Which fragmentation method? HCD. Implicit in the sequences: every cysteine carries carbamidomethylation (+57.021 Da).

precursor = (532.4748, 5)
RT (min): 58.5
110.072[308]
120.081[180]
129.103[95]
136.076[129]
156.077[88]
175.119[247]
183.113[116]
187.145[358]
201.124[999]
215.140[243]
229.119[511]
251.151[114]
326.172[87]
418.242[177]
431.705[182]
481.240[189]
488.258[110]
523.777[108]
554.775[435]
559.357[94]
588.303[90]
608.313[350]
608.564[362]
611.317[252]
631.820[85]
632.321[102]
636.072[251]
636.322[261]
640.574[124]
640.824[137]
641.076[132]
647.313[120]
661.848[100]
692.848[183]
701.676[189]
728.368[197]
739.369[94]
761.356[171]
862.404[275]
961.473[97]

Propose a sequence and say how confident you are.
VETLLHEMIHAYLFVTNNDKDR
ID confidence: confident
Also possible: none

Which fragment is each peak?
Imm-H 110.072
Imm-F 120.081
Imm-Y 136.076
y1 175.119
TL-CO internal 187.145
a2 201.124
TL internal 215.140
b2 229.119
LH internal 251.151
y3 418.242
y7^2+ 431.705
y8^2+ 481.240
y9^2+ 554.775
y10^2+ 611.317
y5 647.313
y11^2+ 692.848
y17^3+ 701.676
y12^2+ 728.368
y18^3+ 739.369
y6 761.356
y7 862.404
y8 961.473